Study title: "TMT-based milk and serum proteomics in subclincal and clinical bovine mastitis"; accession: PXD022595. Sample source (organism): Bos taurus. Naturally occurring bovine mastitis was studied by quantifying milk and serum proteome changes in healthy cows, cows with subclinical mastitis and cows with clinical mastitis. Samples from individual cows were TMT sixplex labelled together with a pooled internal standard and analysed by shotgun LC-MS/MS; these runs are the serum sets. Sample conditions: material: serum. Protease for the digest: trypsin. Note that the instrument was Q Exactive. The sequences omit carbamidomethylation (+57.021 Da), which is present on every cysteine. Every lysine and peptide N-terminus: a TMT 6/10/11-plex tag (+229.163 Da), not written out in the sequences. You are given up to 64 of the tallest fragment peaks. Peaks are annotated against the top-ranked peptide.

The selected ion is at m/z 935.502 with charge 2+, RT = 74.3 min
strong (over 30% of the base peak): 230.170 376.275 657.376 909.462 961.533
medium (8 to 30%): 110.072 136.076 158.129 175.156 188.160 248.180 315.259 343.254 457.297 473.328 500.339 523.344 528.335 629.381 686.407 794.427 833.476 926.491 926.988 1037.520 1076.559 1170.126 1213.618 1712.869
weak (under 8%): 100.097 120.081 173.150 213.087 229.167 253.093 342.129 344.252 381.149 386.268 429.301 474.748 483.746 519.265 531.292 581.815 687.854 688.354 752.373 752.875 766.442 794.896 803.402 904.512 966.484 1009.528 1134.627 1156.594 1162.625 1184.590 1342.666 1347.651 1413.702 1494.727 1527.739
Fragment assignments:
  376.275 y1 +K
  523.344 y2 +F
  686.407 y3 +Y
  833.476 y4 +F
  904.512 y5 +A
  961.533 y6 +G
  1076.559 y7 +D
  1213.618 y8 +H
  1342.666 y9 +E
  1413.702 y10 +A
  1527.739 y11 +N
  343.254 b1 +L
  457.297 b2 +N
  528.335 b3 +A
  657.376 b4 +E
  909.462 b6 +HD
  966.484 b7 +G
  483.746 b7++
  1037.520 b8 +A
  519.265 b8++
  1184.590 b9 +F
  1347.651 b10 +Y
  1494.727 b11 +F
  315.259 a1
  429.301 a2
  500.339 a3
  629.381 a4
  1009.528 a8
  1156.594 a9
  926.491 parent-H2O++
  926.988 parent-NH3++
  253.093 int HD
  381.149 int HDGA
  110.072 imm. H
  120.081 imm. F
  136.076 imm. Y
  230.170 cleaved tag
Sequence: LNAEHDGAFYFK
Confidence in the match: 99%
Modifications: only the fixed ones
Molecular formula: C82[13C]8H130N18[15N]2O23
Theoretical neutral mass: 1868.9827 Da
Matched intensity: 74%
Cleavages seen: 11 of 11
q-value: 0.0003
Protein match: Kininogen-1 (KNG1, P01044)
Protein positions: 288-299
Neutral mass: 1868.989 Da
Residues the ladder does not order: none